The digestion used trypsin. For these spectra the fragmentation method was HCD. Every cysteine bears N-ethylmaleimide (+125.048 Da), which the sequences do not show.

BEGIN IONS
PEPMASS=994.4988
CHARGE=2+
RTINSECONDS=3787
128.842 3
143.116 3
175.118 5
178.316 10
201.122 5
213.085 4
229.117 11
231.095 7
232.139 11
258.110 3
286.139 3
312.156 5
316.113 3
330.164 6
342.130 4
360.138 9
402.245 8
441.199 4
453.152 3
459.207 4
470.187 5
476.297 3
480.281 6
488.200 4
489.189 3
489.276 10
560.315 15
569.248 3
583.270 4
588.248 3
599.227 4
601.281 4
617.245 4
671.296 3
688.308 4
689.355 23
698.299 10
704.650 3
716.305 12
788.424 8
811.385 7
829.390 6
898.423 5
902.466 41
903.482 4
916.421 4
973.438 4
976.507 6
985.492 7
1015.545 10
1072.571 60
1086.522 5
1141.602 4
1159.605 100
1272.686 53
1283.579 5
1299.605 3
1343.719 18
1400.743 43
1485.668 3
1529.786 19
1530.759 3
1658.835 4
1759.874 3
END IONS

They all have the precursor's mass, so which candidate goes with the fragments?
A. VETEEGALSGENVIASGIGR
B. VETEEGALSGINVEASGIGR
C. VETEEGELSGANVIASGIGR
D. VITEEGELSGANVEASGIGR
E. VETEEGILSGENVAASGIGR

B
Matched ions (b and y): 22 for A, 26 for B, 14 for C, 9 for D and 14 for E.

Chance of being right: 0.99
What each peak is: y1 (175.118), y2 (232.139), y4 (402.245), y5 (489.276), y6 (560.315), y7 (689.355), y8 (788.424), y9 (902.466), y10 (1015.545), y11 (1072.571), y12 (1159.605), y13 (1272.686), y14 (1343.719), y15 (1400.743), y16 (1529.786), y17 (1658.835), y18 (1759.874), b2 (229.117), b3 (330.164), b4 (459.207), b5 (588.248), b7 (716.305), b8 (829.390), b9 (916.421), b10 (973.438), b11 (1086.522), b3-H2O (312.156), b4-H2O (441.199), b7-H2O (698.299), b8-H2O (811.385), a2 (201.122), a7 (688.308), parent-H2O²⁺ (985.492), int. ET-H2O (213.085), int. ET (231.095), int. EEG (316.113), int. ETE-H2O (342.130), int. ETE (360.138)